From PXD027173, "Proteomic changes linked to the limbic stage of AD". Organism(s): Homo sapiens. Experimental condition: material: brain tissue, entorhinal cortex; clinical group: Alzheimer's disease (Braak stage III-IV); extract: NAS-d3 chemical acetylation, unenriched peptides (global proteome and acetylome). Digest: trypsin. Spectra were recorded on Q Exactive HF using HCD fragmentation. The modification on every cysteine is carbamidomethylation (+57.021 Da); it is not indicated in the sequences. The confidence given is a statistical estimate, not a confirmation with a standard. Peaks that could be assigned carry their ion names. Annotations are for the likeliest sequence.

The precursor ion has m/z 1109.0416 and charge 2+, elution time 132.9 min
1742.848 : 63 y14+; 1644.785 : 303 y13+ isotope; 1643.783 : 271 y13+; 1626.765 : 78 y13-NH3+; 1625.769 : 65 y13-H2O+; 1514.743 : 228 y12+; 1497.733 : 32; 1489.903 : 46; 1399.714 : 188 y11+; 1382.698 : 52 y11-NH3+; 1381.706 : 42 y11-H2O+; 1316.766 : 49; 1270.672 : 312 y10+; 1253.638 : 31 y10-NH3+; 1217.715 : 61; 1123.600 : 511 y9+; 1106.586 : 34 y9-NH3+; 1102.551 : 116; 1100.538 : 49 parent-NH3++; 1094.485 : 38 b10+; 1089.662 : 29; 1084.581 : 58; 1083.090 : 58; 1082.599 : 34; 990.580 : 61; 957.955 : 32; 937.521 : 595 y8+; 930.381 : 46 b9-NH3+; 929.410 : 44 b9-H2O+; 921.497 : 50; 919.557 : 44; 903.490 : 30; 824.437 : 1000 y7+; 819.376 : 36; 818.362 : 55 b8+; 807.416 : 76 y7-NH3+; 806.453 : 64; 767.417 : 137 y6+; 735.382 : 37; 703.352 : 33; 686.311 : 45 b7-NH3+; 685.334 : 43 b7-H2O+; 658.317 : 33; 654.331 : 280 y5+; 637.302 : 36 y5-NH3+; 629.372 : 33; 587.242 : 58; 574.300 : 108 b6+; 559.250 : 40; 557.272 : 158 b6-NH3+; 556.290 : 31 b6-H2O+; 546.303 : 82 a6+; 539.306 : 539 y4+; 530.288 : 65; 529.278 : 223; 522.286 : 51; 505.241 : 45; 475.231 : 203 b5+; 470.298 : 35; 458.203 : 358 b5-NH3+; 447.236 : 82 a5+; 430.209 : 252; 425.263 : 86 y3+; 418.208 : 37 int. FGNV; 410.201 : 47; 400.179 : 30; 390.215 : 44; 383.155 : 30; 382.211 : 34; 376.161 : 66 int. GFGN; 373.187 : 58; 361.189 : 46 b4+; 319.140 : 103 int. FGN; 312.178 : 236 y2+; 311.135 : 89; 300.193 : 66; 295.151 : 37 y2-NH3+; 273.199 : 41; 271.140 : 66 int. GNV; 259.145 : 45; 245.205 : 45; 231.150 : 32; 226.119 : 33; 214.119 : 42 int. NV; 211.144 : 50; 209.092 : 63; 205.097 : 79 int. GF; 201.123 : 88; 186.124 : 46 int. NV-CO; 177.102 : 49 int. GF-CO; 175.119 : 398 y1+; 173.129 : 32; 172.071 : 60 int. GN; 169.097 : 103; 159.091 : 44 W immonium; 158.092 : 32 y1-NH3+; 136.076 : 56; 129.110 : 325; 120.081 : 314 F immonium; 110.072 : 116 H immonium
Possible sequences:
1. VGFGNVEDEFWLGLDNIHR - very high, 99%
PTMs: none; Monoisotopic mass: 2216.0651 Da; Protein: Tenascin-R (TNR, Q92752); Protein positions: 1199-1217; Taxon: Homo sapiens; Precursor neutral mass: 2216.069 Da; Stretches of unproven order: V1-G4